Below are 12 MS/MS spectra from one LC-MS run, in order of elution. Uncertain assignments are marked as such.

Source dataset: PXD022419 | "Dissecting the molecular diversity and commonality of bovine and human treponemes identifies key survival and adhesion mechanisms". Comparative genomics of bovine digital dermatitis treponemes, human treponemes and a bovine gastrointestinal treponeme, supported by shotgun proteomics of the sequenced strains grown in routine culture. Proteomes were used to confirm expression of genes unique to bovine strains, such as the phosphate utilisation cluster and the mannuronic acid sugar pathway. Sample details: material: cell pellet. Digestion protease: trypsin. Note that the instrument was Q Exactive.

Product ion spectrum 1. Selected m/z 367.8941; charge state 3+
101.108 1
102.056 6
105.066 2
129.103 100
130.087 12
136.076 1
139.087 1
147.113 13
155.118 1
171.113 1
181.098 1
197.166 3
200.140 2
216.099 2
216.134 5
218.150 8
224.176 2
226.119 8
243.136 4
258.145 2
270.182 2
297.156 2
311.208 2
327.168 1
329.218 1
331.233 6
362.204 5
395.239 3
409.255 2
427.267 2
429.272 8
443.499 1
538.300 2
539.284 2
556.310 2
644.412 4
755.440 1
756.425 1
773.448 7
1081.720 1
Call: SKIEANKLAK 0.99
Modified residues: none; Formula: C48H88N14O15
Peaks accounted for:
101.108 1 Imm-K
102.056 6 Imm-E
105.066 2 unknown
129.103 100 y1-H2O
130.087 12 y1-NH3
136.076 1 unknown
139.087 1 unknown
147.113 13 y1
155.118 1 unknown
171.113 1 unknown
181.098 1 unknown
197.166 3 unknown
200.140 2 y2-H2O
216.099 2 unknown
216.134 5 b2
218.150 8 y2
224.176 2 unknown
226.119 8 unknown
243.136 4 unknown
258.145 2 unknown
270.182 2 unknown
297.156 2 unknown
311.208 2 b3-H2O
327.168 1 unknown
329.218 1 b3
331.233 6 y3
362.204 5 unknown
395.239 3 unknown
409.255 2 unknown
427.267 2 int. ANKL
429.272 8 unknown
443.499 1 unknown
538.300 2 unknown
539.284 2 unknown
556.310 2 unknown
644.412 4 y6
755.440 1 y7-H2O
756.425 1 y7-NH3
773.448 7 y7
1081.720 1 unknown

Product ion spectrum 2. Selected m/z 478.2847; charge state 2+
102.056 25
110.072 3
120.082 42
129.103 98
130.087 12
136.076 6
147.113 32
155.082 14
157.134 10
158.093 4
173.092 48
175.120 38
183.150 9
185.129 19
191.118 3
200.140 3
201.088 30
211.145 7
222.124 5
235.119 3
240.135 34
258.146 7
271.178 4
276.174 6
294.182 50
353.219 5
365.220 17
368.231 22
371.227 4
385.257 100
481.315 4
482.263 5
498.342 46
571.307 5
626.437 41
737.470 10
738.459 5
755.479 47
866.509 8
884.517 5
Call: AEEKIPLR 0.99
Modified residues: none; Formula: C42H74N12O13
Peaks accounted for:
102.056 25 Imm-E
110.072 3 unknown
120.082 42 unknown
129.103 98 unknown
130.087 12 unknown
136.076 6 unknown
147.113 32 unknown
155.082 14 unknown
157.134 10 unknown
158.093 4 y1-NH3
173.092 48 a2
175.120 38 y1
183.150 9 int. IP-CO
185.129 19 unknown
191.118 3 unknown
200.140 3 unknown
201.088 30 b2
211.145 7 int. IP
222.124 5 unknown
235.119 3 unknown
240.135 34 int. EK-H2O
258.146 7 int. EK
271.178 4 y2-NH3
276.174 6 unknown
294.182 50 unknown
353.219 5 int. EKI-H2O
365.220 17 unknown
368.231 22 y3-NH3
371.227 4 int. EKI
385.257 100 y3
481.315 4 y4-NH3
482.263 5 unknown
498.342 46 y4
571.307 5 b5
626.437 41 y5
737.470 10 y6-H2O
738.459 5 y6-NH3
755.479 47 y6
866.509 8 y7-H2O
884.517 5 y7

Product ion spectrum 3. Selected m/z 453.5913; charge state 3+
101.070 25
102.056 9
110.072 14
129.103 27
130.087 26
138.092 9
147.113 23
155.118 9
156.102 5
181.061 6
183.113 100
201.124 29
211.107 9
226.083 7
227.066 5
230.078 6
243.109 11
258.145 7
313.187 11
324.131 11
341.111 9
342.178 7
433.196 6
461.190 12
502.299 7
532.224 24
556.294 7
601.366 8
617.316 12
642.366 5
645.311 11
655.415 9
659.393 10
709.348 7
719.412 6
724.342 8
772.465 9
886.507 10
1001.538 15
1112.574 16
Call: DAHHAIIVNQLK 0.99
Modified residues: none; Formula: C60H99N19O17
Peaks accounted for:
101.070 25 Imm-Q
102.056 9 unknown
110.072 14 Imm-H
129.103 27 y1-H2O
130.087 26 y1-NH3
138.092 9 unknown
147.113 23 y1
155.118 9 unknown
156.102 5 unknown
181.061 6 unknown
183.113 100 unknown
201.124 29 unknown
211.107 9 unknown
226.083 7 unknown
227.066 5 unknown
230.078 6 unknown
243.109 11 unknown
258.145 7 unknown
313.187 11 unknown
324.131 11 b3
341.111 9 unknown
342.178 7 int. VNQ
433.196 6 a4
461.190 12 b4
502.299 7 y4
532.224 24 b5
556.294 7 unknown
601.366 8 y5
617.316 12 a6
642.366 5 unknown
645.311 11 b6
655.415 9 unknown
659.393 10 unknown
709.348 7 unknown
719.412 6 unknown
724.342 8 unknown
772.465 9 unknown
886.507 10 unknown
1001.538 15 unknown
1112.574 16 unknown

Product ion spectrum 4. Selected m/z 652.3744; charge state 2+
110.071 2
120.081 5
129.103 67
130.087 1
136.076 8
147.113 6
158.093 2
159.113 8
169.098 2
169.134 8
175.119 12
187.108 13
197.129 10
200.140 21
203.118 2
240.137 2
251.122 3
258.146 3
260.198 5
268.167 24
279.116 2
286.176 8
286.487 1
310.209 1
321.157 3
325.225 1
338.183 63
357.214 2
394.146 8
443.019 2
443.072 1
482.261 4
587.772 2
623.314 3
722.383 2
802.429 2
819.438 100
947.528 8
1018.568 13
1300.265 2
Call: VSVAKPVIGDYR 0.99
Modified residues: none; Formula: C59H98N16O17
Peaks accounted for:
110.071 2 unknown
120.081 5 unknown
129.103 67 unknown
130.087 1 unknown
136.076 8 Imm-Y
147.113 6 unknown
158.093 2 y1-NH3
159.113 8 a2
169.098 2 b2-H2O
169.134 8 int. PV-CO
175.119 12 y1
187.108 13 b2
197.129 10 int. PV
200.140 21 int. AK
203.118 2 unknown
240.137 2 unknown
251.122 3 unknown
258.146 3 int. SVA
260.198 5 unknown
268.167 24 b3-H2O
279.116 2 unknown
286.176 8 b3
286.487 1 unknown
310.209 1 unknown
321.157 3 y2-NH3
325.225 1 int. KPV
338.183 63 y2
357.214 2 b4
394.146 8 unknown
443.019 2 unknown
443.072 1 unknown
482.261 4 int. PVIGD
587.772 2 unknown
623.314 3 y5
722.383 2 y6
802.429 2 unknown
819.438 100 y7
947.528 8 y8
1018.568 13 y9
1300.265 2 unknown

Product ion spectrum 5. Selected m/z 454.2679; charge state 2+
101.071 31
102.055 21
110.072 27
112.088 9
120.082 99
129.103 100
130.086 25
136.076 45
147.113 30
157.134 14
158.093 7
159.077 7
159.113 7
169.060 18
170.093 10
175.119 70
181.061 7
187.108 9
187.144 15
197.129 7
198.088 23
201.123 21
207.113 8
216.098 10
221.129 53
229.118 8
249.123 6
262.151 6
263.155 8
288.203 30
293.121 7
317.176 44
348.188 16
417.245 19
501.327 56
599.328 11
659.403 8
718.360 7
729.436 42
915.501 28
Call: TFVLVNSK 0.90
Modified residues: none; Formula: C42H70N10O12
Peaks accounted for:
101.071 31 unknown
102.055 21 unknown
110.072 27 unknown
112.088 9 unknown
120.082 99 Imm-F
129.103 100 y1-H2O
130.086 25 y1-NH3
136.076 45 unknown
147.113 30 y1
157.134 14 unknown
158.093 7 unknown
159.077 7 unknown
159.113 7 unknown
169.060 18 unknown
170.093 10 unknown
175.119 70 unknown
181.061 7 unknown
187.108 9 unknown
187.144 15 unknown
197.129 7 unknown
198.088 23 unknown
201.123 21 unknown
207.113 8 unknown
216.098 10 unknown
221.129 53 a2
229.118 8 unknown
249.123 6 b2
262.151 6 unknown
263.155 8 unknown
288.203 30 unknown
293.121 7 unknown
317.176 44 unknown
348.188 16 b3
417.245 19 unknown
501.327 56 unknown
599.328 11 unknown
659.403 8 y6
718.360 7 unknown
729.436 42 unknown
915.501 28 unknown

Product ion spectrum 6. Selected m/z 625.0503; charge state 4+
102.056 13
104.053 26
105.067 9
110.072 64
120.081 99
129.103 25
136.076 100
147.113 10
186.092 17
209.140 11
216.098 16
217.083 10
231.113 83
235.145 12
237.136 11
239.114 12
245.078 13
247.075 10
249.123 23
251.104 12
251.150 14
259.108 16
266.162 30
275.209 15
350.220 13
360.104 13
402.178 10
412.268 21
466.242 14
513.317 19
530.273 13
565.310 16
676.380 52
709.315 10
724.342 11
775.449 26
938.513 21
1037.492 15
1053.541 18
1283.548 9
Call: EFSQIHVIDEDMDYVYTHKK 0.90
Modified residues: none; Formula: C112H165N27O36S
Peaks accounted for:
102.056 13 a1
104.053 26 Imm-M
105.067 9 unknown
110.072 64 Imm-H
120.081 99 Imm-F
129.103 25 y1-H2O
136.076 100 Imm-Y
147.113 10 y1
186.092 17 unknown
209.140 11 int. HV-CO
216.098 16 int. SQ
217.083 10 int. DE-CO
231.113 83 unknown
235.145 12 unknown
237.136 11 int. HV
239.114 12 int. TH
245.078 13 int. DE
247.075 10 int. DM
249.123 23 a2
251.104 12 unknown
251.150 14 int. IH
259.108 16 b2-H2O
266.162 30 int. HK
275.209 15 y2
350.220 13 int. IHV
360.104 13 int. DED
402.178 10 int. YTH
412.268 21 y3
466.242 14 int. SQIH
513.317 19 y4
530.273 13 int. YTHK
565.310 16 unknown
676.380 52 y5
709.315 10 unknown
724.342 11 b6-H2O
775.449 26 y6
938.513 21 y7
1037.492 15 unknown
1053.541 18 y8
1283.548 9 unknown

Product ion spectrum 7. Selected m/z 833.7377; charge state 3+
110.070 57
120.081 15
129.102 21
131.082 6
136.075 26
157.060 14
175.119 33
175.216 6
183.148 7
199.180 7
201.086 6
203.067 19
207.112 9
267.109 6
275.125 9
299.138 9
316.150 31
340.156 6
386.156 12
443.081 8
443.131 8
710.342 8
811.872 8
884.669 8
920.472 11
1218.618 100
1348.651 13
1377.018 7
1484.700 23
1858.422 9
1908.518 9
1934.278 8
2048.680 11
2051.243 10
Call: SDIAYSAAVHHEPSNPLWWYR 0.90
Modified residues: none; Formula: C116H159N31O32
Peaks accounted for:
110.070 57 Imm-H
120.081 15 unknown
129.102 21 unknown
131.082 6 unknown
136.075 26 Imm-Y
157.060 14 unknown
175.119 33 y1
175.216 6 unknown
183.148 7 unknown
199.180 7 unknown
201.086 6 unknown
203.067 19 b2
207.112 9 unknown
267.109 6 int. HE
275.125 9 int. HH
299.138 9 unknown
316.150 31 b3
340.156 6 unknown
386.156 12 unknown
443.081 8 unknown
443.131 8 unknown
710.342 8 y4
811.872 8 unknown
884.669 8 unknown
920.472 11 y6
1218.618 100 y9
1348.651 13 unknown
1377.018 7 unknown
1484.700 23 y11
1858.422 9 unknown
1908.518 9 unknown
1934.278 8 unknown
2048.680 11 unknown
2051.243 10 unknown

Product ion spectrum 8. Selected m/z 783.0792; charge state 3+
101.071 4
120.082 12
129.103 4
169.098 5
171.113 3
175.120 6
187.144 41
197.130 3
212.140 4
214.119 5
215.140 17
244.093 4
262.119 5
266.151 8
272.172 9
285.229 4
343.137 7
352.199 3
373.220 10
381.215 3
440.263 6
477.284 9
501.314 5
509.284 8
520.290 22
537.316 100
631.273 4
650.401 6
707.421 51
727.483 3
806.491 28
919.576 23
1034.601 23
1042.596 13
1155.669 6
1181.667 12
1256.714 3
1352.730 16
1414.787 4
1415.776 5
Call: VNSFNEELGTTLGEELLKPTR 0.90
Modified residues: none; Formula: C102H167N27O36
Peaks accounted for:
101.071 4 unknown
120.082 12 Imm-F
129.103 4 unknown
169.098 5 unknown
171.113 3 unknown
175.120 6 y1
187.144 41 unknown
197.130 3 unknown
212.140 4 unknown
214.119 5 b2
215.140 17 unknown
244.093 4 unknown
262.119 5 unknown
266.151 8 unknown
272.172 9 unknown
285.229 4 unknown
343.137 7 unknown
352.199 3 unknown
373.220 10 y3
381.215 3 unknown
440.263 6 unknown
477.284 9 unknown
501.314 5 y4
509.284 8 unknown
520.290 22 unknown
537.316 100 unknown
631.273 4 unknown
650.401 6 unknown
707.421 51 unknown
727.483 3 y6
806.491 28 unknown
919.576 23 unknown
1034.601 23 unknown
1042.596 13 y9
1155.669 6 y10
1181.667 12 unknown
1256.714 3 y11
1352.730 16 unknown
1414.787 4 y13
1415.776 5 unknown
Further peaks fit a co-eluting peptide: TLGNFDLVGIPPAPR, charge 2, m/z 783.94; its peaks: b2 at 215.140 | y2 at 272.172 | y4 at 440.263 | y5 at 537.316 | y6 at 650.401 | y7 at 707.421 | y8 at 806.491 | y9 at 919.576 | y10 at 1034.601 | y11 at 1181.667 | y13 at 1352.730

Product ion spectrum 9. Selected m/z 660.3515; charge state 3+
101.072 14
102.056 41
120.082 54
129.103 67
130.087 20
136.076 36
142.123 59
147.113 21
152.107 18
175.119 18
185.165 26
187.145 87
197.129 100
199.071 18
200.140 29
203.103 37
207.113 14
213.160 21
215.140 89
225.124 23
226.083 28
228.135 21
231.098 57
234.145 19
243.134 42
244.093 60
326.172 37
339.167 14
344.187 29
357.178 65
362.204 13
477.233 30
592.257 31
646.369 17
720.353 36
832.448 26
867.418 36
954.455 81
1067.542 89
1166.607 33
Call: ITELENLVLSFKDDQSK 0.99
Modified residues: none; Formula: C87H143N21O31
Peaks accounted for:
101.072 14 Imm-Q
102.056 41 Imm-E
120.082 54 Imm-F
129.103 67 y1-H2O
130.087 20 y1-NH3
136.076 36 unknown
142.123 59 unknown
147.113 21 y1
152.107 18 unknown
175.119 18 unknown
185.165 26 int. LV-CO
187.145 87 a2
197.129 100 b2-H2O
199.071 18 unknown
200.140 29 int. NL-CO
203.103 37 int. TE-CO
207.113 14 unknown
213.160 21 int. LV
215.140 89 b2
225.124 23 int. EL-H2O
226.083 28 int. EN-H2O
228.135 21 int. NL
231.098 57 int. TE
234.145 19 y2
243.134 42 int. EL
244.093 60 int. EN
326.172 37 b3-H2O
339.167 14 int. LEN-H2O
344.187 29 b3
357.178 65 int. LEN
362.204 13 y3
477.233 30 y4
592.257 31 y5
646.369 17 unknown
720.353 36 y6
832.448 26 unknown
867.418 36 y7
954.455 81 y8
1067.542 89 y9
1166.607 33 y10

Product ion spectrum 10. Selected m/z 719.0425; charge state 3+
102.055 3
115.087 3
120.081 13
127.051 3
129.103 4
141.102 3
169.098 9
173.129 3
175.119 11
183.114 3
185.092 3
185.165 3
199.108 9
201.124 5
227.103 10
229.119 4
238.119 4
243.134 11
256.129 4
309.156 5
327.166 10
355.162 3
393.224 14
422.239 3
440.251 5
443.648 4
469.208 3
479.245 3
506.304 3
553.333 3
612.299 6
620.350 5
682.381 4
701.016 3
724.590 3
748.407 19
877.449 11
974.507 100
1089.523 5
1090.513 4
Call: GDPASALLEVLDPEQNIAFR 0.90
Modified residues: none; Formula: C95H151N25O32
Peaks accounted for:
102.055 3 Imm-E
115.087 3 unknown
120.081 13 Imm-F
127.051 3 unknown
129.103 4 unknown
141.102 3 int. PA-CO
169.098 9 int. PA
173.129 3 unknown
175.119 11 y1
183.114 3 unknown
185.092 3 unknown
185.165 3 unknown
199.108 9 int. PE-CO
201.124 5 int. EV-CO
227.103 10 int. PE
229.119 4 int. EV
238.119 4 int. PAS-H2O
243.134 11 int. LE
256.129 4 int. PAS
309.156 5 unknown
327.166 10 int. PASA
355.162 3 int. PEQ
393.224 14 y3
422.239 3 unknown
440.251 5 int. PASAL
443.648 4 unknown
469.208 3 unknown
479.245 3 y8-NH3^2
506.304 3 y4
553.333 3 int. PASALL
612.299 6 b7
620.350 5 y5
682.381 4 unknown
701.016 3 unknown
724.590 3 unknown
748.407 19 y6
877.449 11 y7
974.507 100 y8
1089.523 5 y9
1090.513 4 unknown

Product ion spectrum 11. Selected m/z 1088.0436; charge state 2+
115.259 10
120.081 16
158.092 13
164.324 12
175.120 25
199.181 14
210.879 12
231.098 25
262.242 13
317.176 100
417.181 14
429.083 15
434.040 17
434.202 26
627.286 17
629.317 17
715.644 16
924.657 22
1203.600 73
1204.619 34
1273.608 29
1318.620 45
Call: TEWVELVDSGWNILVGSDR 0.90
Modified residues: none; Formula: C97H147N25O32
Peaks accounted for:
115.259 10 unknown
120.081 16 unknown
158.092 13 y1-NH3
164.324 12 unknown
175.120 25 y1
199.181 14 unknown
210.879 12 unknown
231.098 25 b2
262.242 13 unknown
317.176 100 unknown
417.181 14 b3
429.083 15 unknown
434.040 17 unknown
434.202 26 y4
627.286 17 b5-H2O
629.317 17 y6-NH3
715.644 16 unknown
924.657 22 unknown
1203.600 73 y11
1204.619 34 unknown
1273.608 29 unknown
1318.620 45 y12

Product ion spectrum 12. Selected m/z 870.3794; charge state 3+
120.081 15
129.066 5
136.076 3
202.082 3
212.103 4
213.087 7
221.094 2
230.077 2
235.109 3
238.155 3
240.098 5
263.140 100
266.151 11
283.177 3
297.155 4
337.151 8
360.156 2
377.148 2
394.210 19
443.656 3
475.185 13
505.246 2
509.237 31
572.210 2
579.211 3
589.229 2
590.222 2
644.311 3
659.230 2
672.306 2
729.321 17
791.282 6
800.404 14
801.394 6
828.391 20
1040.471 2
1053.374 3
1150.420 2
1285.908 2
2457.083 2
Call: (pyro)-QQPPAQDYGVPDFDNSDFDNLPF 0.60
Peaks accounted for:
120.081 15 Imm-F
129.066 5 unknown
136.076 3 Imm-Y
202.082 3 int. NS
212.103 4 a2
213.087 7 int. PD
221.094 2 int. YG
230.077 2 int. DN
235.109 3 unknown
238.155 3 unknown
240.098 5 b2
263.140 100 y2
266.151 11 int. PPA
283.177 3 unknown
297.155 4 int. PAQ
337.151 8 b3
360.156 2 int. PDF
377.148 2 int. FDN
394.210 19 int. QPPA
443.656 3 unknown
475.185 13 int. PDFD
505.246 2 b5
509.237 31 int. PPAQD
572.210 2 unknown
579.211 3 unknown
589.229 2 int. PDFDN
590.222 2 unknown
644.311 3 unknown
659.230 2 unknown
672.306 2 unknown
729.321 17 unknown
791.282 6 unknown
800.404 14 unknown
801.394 6 unknown
828.391 20 unknown
1040.471 2 unknown
1053.374 3 unknown
1150.420 2 unknown
1285.908 2 unknown
2457.083 2 unknown